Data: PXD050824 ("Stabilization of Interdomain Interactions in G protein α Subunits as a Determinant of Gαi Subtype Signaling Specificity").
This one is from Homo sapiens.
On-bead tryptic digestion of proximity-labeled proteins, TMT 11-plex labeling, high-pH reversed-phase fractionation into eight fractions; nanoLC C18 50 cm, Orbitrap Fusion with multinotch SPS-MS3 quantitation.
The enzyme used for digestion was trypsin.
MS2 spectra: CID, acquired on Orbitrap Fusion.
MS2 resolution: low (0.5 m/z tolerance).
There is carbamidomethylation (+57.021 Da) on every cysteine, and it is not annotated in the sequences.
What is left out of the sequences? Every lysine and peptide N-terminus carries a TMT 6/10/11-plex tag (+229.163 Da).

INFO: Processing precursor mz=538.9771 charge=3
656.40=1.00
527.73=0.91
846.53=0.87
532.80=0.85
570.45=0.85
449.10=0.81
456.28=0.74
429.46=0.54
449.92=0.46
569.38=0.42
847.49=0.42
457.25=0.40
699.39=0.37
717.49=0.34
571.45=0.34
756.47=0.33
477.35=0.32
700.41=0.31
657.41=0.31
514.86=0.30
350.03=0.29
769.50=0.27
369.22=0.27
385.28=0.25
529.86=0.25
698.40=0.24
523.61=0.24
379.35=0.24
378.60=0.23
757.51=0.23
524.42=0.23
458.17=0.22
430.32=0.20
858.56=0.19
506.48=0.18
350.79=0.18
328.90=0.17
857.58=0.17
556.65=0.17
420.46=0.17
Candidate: VQLFEISLSHGR [near certain]
Modified residues: only the fixed ones | Elemental formula: C70[13C]4H120N19[15N]O20 | Explained intensity: 41% | Protein match: Arrestin domain-containing protein 1 (ARRDC1, Q8N5I2) | Residues: 4-15 | Protein's organism: Homo sapiens | Precursor neutral mass: 1613.909 Da | Residues the ladder does not order: V1-L3, H10-R12
Fragment matches: 328.90 y6^2+, 369.22 y3, 385.28 y7^2+, 456.28 y4, 569.38 y5, 570.45 b3, 571.45 b3 13C, 656.40 y6, 657.41 y6 13C, 717.49 b4, 769.50 y7, 846.53 b5, 847.49 b5 13C